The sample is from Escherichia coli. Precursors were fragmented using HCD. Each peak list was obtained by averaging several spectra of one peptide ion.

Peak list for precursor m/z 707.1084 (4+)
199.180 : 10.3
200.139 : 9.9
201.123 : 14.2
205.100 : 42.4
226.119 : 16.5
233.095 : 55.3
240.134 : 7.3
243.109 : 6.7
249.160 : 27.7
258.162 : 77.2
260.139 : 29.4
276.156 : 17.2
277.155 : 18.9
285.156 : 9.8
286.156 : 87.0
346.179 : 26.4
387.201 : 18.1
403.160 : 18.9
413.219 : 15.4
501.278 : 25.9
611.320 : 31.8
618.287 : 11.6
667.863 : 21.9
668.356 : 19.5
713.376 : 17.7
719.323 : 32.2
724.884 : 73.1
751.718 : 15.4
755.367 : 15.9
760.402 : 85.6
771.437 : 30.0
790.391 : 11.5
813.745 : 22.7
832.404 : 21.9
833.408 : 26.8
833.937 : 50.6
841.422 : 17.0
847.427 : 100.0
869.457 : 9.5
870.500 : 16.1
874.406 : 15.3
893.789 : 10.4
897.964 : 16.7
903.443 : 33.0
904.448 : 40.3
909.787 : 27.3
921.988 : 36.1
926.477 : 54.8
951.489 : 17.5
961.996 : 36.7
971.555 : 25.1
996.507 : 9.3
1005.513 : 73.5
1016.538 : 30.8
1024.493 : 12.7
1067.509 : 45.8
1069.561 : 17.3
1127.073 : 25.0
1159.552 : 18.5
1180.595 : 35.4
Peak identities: 847.427 y24+++ | 286.156 b2 | 760.402 y14++ | 258.162 a2 | 1005.513 y20++ | 724.884 y13++ | 926.477 y18++ | 833.937 y15++ | 961.996 y19++ | 903.443 b7 | 611.320 y5 | 1127.073 y22++ | 813.745 y23+++ | 667.863 y12++ | 668.356 y12++ isotope | 403.160 int(TWD) | 1159.552 b11 | 387.201 b3 | 713.376 y21+++ | 951.489 y9 | 1069.561 y21++ | 276.156 y2 | 897.964 y17++ | 755.367 y7 | 413.219 y3 | 751.718 y22+++ | 869.457 y16++ | 996.507 y20-H2O++
Match: VWTWDKSAGGAFANINRPVSGPTHEK [99%]
PTMs: none
Monoisotopic mass: 2824.4045 Da
Bonds covered: 18 of 25
Protein match: Disulfide-bond oxidoreductase YghU (yghU, Q46845)